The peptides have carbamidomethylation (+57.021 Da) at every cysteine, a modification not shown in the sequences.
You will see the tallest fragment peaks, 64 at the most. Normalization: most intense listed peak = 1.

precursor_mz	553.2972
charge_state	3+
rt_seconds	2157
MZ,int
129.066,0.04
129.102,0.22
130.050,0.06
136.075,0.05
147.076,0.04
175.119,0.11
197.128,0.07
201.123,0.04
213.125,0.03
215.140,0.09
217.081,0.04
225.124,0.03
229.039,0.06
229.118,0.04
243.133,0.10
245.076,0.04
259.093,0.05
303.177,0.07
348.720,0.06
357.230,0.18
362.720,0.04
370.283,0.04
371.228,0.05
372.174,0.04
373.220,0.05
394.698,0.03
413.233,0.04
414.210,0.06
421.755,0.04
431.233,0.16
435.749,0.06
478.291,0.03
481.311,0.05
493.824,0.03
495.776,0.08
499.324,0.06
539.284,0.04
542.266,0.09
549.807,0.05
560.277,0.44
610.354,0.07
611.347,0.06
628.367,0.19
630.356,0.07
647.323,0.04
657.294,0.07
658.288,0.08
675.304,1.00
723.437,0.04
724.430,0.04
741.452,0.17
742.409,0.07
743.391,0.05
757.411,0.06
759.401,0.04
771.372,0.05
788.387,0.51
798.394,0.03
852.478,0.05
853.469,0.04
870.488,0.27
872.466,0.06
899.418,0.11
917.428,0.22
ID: KKLEELELDEQQR
Est. probability: 99%
Elemental formula: C70H120N20O26
Calculated monoisotopic mass: 1656.8683 Da
Bond coverage: 11 of 12
Protein: Dual specificity mitogen-activated protein kinase kinase 1 (MAP2K1, Q02750)
Protein positions: 35-47
Taxon: Homo sapiens
Precursor neutral mass: 1656.870 Da
Stretches of unproven order: none
Peak assignments: 129.102 -> b(2)++, 175.119 -> y(1), 201.123 -> int(LD-CO), 215.140 -> int(LE-CO), 217.081 -> int(DE-CO), 225.124 -> int(LE-H2O), 229.118 -> int(LD), 243.133 -> int(LE), 245.076 -> int(DE), 259.093 -> int(EE), 303.177 -> y(2), 370.283 -> b(3), 371.228 -> b(6)++, 372.174 -> int(LEE), 394.698 -> y(6)++, 414.210 -> y(3)-NH3, 431.233 -> y(3), 435.749 -> b(7)++, 481.311 -> b(4)-H2O, 499.324 -> b(4), 542.266 -> y(4)-H2O, 549.807 -> b(9)++, 560.277 -> y(4), 610.354 -> b(5)-H2O, 628.367 -> b(5), 657.294 -> y(5)-H2O, 675.304 -> y(5), 723.437 -> b(6)-H2O, 724.430 -> b(6)-NH3, 741.452 -> b(6), 788.387 -> y(6), 852.478 -> b(7)-H2O, 853.469 -> b(7)-NH3, 870.488 -> b(7), 899.418 -> y(7)-H2O, 917.428 -> y(7)

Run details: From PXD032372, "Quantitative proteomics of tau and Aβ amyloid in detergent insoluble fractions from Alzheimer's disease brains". Sample from Homo sapiens. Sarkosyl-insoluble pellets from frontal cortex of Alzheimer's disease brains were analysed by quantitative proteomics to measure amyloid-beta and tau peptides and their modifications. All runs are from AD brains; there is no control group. Sample conditions: material: frontal cortex; clinical group: Alzheimer's disease. The digesting enzyme was Lys-N. Fragmentation: HCD; instrument: Orbitrap Eclipse.